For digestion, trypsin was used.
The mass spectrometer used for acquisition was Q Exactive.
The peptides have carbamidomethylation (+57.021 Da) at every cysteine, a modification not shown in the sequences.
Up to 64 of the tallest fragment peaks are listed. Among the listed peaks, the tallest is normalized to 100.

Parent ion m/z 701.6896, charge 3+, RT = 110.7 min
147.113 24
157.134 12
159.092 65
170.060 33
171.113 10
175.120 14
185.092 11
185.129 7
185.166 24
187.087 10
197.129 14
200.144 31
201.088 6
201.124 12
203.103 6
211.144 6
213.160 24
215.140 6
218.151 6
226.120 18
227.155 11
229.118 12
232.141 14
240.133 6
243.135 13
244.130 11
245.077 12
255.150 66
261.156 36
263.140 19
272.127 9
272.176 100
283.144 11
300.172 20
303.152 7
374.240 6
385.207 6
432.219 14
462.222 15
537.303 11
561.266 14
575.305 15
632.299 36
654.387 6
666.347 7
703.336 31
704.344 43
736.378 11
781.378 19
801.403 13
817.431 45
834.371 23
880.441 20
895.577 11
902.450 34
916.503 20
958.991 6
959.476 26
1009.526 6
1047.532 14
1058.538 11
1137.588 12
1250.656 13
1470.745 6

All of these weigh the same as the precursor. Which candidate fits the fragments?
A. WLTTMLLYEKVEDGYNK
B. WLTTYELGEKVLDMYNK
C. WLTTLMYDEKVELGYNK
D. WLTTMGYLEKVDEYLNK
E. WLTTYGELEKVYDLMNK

D
Matching the b and y ions to the spectrum gives 7 for A, 6 for B, 6 for C, 14 for D and 6 for E.

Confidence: very strong, 99%
Ion assignments:
m/z 147.113: y1
m/z 261.156: y2
m/z 374.240: y3
m/z 537.303: y4
m/z 666.347: y5
m/z 781.378: y6
m/z 880.441: y7
m/z 1137.588: y9
m/z 1250.656: y10
m/z 1470.745: y12
m/z 801.403: y13 2+
m/z 902.450: y15 2+
m/z 958.991: y16 2+
m/z 300.172: b2
m/z 244.130: y2-NH3
m/z 432.219: y7-NH3 2+
m/z 272.176: a2
m/z 159.092: immonium W